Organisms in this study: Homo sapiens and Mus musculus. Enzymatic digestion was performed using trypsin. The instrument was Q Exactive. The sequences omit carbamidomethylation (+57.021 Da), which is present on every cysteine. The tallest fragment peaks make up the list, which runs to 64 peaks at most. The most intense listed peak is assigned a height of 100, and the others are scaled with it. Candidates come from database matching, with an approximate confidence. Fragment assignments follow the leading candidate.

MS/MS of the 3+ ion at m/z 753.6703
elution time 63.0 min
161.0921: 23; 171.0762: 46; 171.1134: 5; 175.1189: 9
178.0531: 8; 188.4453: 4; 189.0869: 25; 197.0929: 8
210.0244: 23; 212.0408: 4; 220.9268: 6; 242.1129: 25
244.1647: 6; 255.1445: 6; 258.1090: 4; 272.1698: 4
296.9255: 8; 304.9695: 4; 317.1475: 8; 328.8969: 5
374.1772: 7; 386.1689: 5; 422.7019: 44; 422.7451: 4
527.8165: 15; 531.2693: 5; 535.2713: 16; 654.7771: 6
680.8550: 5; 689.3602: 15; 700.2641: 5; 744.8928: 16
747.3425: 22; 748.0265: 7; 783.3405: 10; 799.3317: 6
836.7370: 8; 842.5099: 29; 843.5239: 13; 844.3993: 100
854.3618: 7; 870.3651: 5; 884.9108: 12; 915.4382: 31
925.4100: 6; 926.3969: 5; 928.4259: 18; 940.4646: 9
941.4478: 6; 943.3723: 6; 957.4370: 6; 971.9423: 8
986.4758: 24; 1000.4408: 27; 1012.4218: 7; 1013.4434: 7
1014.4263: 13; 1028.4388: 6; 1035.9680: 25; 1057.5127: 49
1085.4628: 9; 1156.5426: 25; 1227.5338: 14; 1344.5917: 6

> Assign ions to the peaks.
844.3993 y7; 1057.5127 y10; 171.0762 b2-H2O; 422.7019 y7++; 915.4382 y8; 1000.4408 y20++; 189.0869 b2; 1035.9680 y21++; 242.1129 b3-H2O; 986.4758 y9; 161.0921 a2; 747.3425 y6; 928.4259 y18++; 535.2713 y4; 884.9108 y17++; 175.1189 y1; 971.9423 y19++; 317.1475 b4; 374.1772 y6++; 1344.5917 b15; 386.1689 b5-H2O; 171.1134 VA internal

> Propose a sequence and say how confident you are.
STAGSSGSDESHVAAAPPDICSR (prob. 99%)

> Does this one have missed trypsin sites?
There are none.

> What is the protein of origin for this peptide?
Cobalamin trafficking protein CblD (MMADHC, Q9H3L0, Homo sapiens), residues 32 to 54.